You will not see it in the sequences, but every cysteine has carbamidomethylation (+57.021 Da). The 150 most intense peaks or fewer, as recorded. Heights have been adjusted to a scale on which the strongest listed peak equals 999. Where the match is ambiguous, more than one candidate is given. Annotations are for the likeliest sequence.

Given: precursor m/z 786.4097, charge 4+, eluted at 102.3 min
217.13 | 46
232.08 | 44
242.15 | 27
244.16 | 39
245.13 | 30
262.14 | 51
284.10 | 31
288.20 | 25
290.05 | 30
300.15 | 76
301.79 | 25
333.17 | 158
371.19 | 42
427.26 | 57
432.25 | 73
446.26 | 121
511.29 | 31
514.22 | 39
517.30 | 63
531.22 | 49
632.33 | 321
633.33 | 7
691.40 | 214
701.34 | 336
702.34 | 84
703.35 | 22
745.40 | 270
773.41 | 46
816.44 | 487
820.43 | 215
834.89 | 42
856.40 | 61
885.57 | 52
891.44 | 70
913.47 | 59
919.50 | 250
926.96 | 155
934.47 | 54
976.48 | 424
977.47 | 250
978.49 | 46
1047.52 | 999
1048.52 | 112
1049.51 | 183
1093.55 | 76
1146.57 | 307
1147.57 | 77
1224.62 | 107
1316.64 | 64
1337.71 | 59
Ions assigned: 262.14 [y2], 333.17 [y3], 446.26 [y4], 517.30 [y5], 632.33 [y6], 745.40 [y7], 816.44 [y8], 976.48 [y9], 1047.52 [y10], 1146.57 [y11], 934.47 [y27+++], 245.13 [b2], 1224.62 [b11], 1337.71 [b12], 1093.55 [b10-H2O], 217.13 [a2], 232.08 [AC internal], 300.15 [ALD internal], 371.19 [EAGL internal], 633.33 [y6 M+1], 1048.52 [y10 M+1], 1147.57 [y11 M+1]
Call: FPPRQPASETLLTSTEAGLVACALDALADK (90%)
Molecular formula: C137H224N36O46S; Monoisotopic mass: 3141.6016 Da; Backbone bonds with an ion: 14 of 29; Species: Sordaria macrospora

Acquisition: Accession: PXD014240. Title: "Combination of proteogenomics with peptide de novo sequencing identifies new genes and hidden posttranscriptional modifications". The sample comes from Sordaria macrospora. Digestion: trypsin.